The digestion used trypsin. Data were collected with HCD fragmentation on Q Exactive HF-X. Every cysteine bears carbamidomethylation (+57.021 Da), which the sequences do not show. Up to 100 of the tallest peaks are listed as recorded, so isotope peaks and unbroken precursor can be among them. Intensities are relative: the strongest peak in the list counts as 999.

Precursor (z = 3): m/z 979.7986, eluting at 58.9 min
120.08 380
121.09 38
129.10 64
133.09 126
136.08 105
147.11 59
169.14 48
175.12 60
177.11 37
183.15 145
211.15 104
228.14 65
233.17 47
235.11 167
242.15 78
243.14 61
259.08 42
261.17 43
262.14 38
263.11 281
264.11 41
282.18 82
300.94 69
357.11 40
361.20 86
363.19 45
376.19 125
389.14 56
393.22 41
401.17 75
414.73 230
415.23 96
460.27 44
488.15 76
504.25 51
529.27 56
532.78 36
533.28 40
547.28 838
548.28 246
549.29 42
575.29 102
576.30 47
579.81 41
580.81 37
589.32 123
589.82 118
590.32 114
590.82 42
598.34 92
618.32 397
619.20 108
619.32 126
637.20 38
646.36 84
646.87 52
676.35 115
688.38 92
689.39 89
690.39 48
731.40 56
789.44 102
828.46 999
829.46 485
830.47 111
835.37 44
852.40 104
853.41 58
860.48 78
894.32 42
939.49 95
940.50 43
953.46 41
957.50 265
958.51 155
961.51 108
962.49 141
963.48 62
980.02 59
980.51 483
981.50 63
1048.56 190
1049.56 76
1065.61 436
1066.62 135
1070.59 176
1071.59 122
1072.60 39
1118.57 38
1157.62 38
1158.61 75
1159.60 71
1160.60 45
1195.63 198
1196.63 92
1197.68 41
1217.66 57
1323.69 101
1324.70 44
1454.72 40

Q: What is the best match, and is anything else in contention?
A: DFIQANYTEYTGDDSFLEPIAPSTDK
P(correct): 0.99
Not ruled out: nothing close

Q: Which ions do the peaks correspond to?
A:
147.11 → y1
262.14 → y2
363.19 → y3
547.28 → y5
618.32 → y6
731.40 → y7
828.46 → y8
414.73 → y8^2+
957.50 → y9
1070.59 → y10
1217.66 → y11
263.11 → b2
376.19 → b3
504.25 → b4
575.29 → b5
852.40 → b7
953.46 → b8
129.10 → y1-H2O
529.27 → y5-H2O
939.49 → y9-H2O
835.37 → b7-NH3
235.11 → a2
183.15 → internal PI-CO
211.15 → internal PI
233.17 → internal FI-CO
242.15 → internal IQ
243.14 → internal LE
261.17 → internal FI
282.18 → internal PIA
389.14 → internal TGDD
401.17 → internal PSTD
120.08 → F immonium
136.08 → Y immonium
121.09 → F immonium isotope
264.11 → b2 isotope
415.23 → y8^2+ isotope
548.28 → y5 isotope
549.29 → y5 2nd isotope
576.30 → b5 isotope
619.32 → y6 isotope
829.46 → y8 isotope
830.47 → y8 2nd isotope
853.41 → b7 isotope
940.50 → y9-H2O isotope
958.51 → y9 isotope
1071.59 → y10 isotope
1072.60 → y10 2nd isotope

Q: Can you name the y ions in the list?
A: y1, y2, y3, y5, y6, y7, y8, y9, y10 and y11.